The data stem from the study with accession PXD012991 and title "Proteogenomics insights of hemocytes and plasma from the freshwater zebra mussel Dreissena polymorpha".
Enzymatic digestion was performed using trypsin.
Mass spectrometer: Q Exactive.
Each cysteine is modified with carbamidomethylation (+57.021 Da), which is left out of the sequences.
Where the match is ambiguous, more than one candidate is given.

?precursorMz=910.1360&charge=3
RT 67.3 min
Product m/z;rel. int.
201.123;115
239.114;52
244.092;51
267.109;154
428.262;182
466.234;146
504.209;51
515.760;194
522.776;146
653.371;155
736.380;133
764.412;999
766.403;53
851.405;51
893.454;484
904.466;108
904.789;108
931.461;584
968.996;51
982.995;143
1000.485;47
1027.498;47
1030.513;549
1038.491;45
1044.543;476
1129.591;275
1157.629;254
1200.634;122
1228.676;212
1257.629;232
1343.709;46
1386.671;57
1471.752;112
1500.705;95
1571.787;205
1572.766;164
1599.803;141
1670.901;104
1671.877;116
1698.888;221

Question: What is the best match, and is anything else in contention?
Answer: RGITPQYDLIANEGAVHEPTFIMR
Probability correct: 0.99

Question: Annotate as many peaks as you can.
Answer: 239.11 (internal HE-CO), 244.09 (internal NE), 267.11 (internal HE), 428.26 (b4), 466.23 (b8++), 504.21 (internal PQYD), 515.76 (y8++), 522.78 (b9++), 653.37 (b6), 736.38 (b13++), 764.41 (y6), 893.45 (y7), 904.47 (parent-NH3+++), 931.46 (b8), 983.00 (b18++), 1030.51 (y8), 1044.54 (b9), 1129.59 (y9), 1157.63 (b10), 1200.63 (y10), 1228.68 (b11), 1257.63 (y11), 1386.67 (y12), 1471.75 (b13), 1500.71 (y13), 1599.80 (b15), 1698.89 (b16)

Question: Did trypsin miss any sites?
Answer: 1; cleavage was missed after R1.

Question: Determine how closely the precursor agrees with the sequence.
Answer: Since the calculated m/z is 910.1340, the error works out to +2.2 ppm.

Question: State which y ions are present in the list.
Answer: y6, y7, y8, y9, y10, y11, y12 and y13.

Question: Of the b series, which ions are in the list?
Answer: b4, b6, b8, b9, b10, b11, b13, b15, b16 and b18.